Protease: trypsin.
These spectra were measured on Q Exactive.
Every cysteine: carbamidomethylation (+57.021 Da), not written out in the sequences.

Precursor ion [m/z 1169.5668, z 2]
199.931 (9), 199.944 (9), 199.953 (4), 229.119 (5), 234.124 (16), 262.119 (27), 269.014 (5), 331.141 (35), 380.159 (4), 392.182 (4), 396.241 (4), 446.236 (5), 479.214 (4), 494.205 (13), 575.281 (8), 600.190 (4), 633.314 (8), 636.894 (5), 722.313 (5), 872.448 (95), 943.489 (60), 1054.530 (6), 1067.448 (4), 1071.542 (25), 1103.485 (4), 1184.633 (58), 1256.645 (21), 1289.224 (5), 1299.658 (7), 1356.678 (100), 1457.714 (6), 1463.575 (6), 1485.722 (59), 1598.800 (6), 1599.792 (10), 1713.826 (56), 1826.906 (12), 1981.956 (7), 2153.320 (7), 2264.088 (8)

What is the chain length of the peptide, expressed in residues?
The peptide has 21 residues.

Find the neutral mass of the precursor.
Evaluating 2 × (m/z − 1.00728) gives 2337.119 Da.

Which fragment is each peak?
229.12 (int. ID); 234.12 (a2); 262.12 (b2); 331.14 (b3-18); 392.18 (int. YID); 446.24 (y4); 479.21 (int. SYID); 494.21 (b4-18); 575.28 (y5); 722.31 (b6-18); 872.45 (y8); 943.49 (y9); 1054.53 (y10-17); 1071.54 (y10); 1184.63 (y11); 1299.66 (y12); 1356.68 (y13); 1485.72 (y14); 1598.80 (y15); 1599.79 (y15 13C); 1713.83 (y16); 1826.91 (y17)

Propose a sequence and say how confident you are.
* NFSYIDLEGDLQAPSIEEAAR: almost certain, 99%